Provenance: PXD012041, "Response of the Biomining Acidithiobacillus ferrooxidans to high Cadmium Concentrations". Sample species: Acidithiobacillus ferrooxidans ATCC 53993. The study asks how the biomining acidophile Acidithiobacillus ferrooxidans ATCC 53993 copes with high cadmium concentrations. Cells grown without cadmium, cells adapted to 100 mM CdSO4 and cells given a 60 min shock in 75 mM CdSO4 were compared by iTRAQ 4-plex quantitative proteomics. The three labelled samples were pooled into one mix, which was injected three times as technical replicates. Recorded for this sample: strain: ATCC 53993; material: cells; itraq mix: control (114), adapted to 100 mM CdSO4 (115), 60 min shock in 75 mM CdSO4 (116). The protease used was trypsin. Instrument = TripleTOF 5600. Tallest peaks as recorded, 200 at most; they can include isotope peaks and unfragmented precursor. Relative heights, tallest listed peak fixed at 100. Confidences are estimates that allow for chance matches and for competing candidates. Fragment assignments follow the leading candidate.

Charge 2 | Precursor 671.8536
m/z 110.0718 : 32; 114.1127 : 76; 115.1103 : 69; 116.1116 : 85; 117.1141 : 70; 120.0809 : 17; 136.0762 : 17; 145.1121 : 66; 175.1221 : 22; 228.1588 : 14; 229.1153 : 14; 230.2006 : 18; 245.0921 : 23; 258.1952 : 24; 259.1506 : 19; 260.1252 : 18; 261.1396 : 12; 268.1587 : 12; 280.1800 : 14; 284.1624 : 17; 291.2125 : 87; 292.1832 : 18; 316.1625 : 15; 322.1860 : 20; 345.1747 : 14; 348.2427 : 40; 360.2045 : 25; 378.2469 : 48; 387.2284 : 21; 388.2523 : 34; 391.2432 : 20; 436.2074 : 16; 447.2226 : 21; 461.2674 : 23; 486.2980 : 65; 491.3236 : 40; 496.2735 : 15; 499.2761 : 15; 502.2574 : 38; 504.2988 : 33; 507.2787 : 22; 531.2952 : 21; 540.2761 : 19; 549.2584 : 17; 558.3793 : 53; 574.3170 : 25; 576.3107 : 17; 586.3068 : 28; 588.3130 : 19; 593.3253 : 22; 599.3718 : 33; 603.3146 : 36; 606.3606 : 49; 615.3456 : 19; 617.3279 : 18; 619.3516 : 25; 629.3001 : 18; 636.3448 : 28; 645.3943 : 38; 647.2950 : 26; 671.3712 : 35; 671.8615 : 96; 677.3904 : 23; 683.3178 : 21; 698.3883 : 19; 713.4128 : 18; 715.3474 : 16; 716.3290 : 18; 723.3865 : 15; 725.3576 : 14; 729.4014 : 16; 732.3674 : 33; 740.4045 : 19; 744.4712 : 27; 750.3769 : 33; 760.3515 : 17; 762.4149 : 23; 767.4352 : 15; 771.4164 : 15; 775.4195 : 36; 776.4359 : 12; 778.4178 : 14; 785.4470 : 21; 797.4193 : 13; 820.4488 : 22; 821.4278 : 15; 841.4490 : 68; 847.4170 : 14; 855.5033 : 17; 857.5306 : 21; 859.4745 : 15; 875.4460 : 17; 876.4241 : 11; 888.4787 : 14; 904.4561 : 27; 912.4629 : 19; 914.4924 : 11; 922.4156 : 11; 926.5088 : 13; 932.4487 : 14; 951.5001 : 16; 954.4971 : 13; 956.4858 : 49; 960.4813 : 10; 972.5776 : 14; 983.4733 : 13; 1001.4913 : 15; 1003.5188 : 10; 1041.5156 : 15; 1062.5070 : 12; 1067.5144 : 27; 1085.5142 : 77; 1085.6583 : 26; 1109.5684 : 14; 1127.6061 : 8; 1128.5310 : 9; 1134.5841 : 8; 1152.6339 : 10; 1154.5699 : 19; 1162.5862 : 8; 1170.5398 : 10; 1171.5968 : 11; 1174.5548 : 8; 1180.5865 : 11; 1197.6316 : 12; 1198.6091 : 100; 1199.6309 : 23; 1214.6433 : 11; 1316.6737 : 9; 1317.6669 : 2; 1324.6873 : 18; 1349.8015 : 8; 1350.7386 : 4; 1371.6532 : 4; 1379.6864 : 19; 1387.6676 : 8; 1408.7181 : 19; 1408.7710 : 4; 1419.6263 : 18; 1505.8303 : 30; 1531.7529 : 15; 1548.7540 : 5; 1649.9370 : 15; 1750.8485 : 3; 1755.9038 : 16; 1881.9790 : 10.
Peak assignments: {"175.1221": "y1+ +R", "322.1860": "y2+ +F", "740.4045": "y6+", "841.4490": "y7+ +T", "956.4858": "y8+ +D", "1085.5142": "y9+ +E", "258.1952": "b1+ +[iTRAQ4plex]-I", "387.2284": "b2+ +E", "502.2574": "b3+ +D", "603.3146": "b4+ +T", "750.3769": "b5+ +F", "821.4278": "b6+ +A", "504.2988": "y4-H2O+", "576.3107": "y5-NH3+", "723.3865": "y6-NH3+", "1067.5144": "y9-H2O+", "732.3674": "b5-H2O+", "904.4561": "b7-H2O+", "1003.5188": "b8-H2O+", "230.2006": "a1+", "671.8615": "prec++", "120.0809": "immonium F", "114.1127": "reporter", "115.1103": "reporter", "116.1116": "reporter", "117.1141": "reporter"}
Candidates:
* [iTRAQ4plex]-IEDTFATVFR [high]
Calculated monoisotopic mass: 1341.7051 Da; Error: -9.2 ppm; Intensity explained: 30%; Backbone bonds with an ion: 8 of 9; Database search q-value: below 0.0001; Measured neutral mass: 1341.693 Da